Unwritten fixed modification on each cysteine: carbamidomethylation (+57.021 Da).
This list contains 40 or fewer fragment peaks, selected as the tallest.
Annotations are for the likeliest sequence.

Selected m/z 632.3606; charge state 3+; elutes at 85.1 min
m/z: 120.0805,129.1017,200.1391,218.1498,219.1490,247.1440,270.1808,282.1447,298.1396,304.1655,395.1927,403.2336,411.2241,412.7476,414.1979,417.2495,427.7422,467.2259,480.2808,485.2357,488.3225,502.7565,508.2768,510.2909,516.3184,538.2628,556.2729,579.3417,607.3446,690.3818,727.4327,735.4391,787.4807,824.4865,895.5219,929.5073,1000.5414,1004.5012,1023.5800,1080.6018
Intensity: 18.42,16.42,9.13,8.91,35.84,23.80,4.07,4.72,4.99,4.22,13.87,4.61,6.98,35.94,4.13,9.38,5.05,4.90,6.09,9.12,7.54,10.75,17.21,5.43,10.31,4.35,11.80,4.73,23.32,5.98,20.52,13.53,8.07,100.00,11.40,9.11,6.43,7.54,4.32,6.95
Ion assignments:
| m/z | ion |
|---|---|
| 120.0805 | imm F |
| 200.1391 | y2-18 |
| 218.1498 | y2 |
| 219.1490 | a2 |
| 247.1440 | b2 |
| 270.1808 | internal VGL |
| 298.1396 | internal PAE |
| 304.1655 | internal FVG |
| 395.1927 | internal PPAE |
| 403.2336 | b4 |
| 411.2241 | internal PAEI |
| 412.7476 | y8(2+) |
| 414.1979 | internal PTTGG |
| 417.2495 | internal FVGL |
| 485.2357 | internal PTTGGA |
| 488.3225 | a5 |
| 508.2768 | internal PPAEI |
| 510.2909 | internal PAEIV |
| 516.3184 | b5 |
| 607.3446 | internal PPAEIV |
| 690.3818 | y15(2+) |
| 727.4327 | y7 |
| 824.4865 | y8 |
| 895.5219 | y9 |
| 929.5073 | b10 |
| 1000.5414 | b11 |
| 1023.5800 | y11 |
| 1080.6018 | y12 |
Match: VFVGLPTTGGAAPPAEIVKA
Conf.: very high, 99%
Modifications: none | Calculated monoisotopic mass: 1894.0564 Da | Explained intensity: 81% | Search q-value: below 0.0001 | Neutral mass: 1894.060 Da

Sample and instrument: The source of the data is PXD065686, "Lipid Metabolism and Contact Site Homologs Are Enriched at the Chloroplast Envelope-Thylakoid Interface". Organism of origin: Lathyrus oleraceus. Conditions of this sample: material: chloroplast membrane fraction; extract: sucrose gradient membrane fraction, in-gel tryptic digest. Peptides were produced with trypsin as the protease. Spectra were acquired on Orbitrap Eclipse.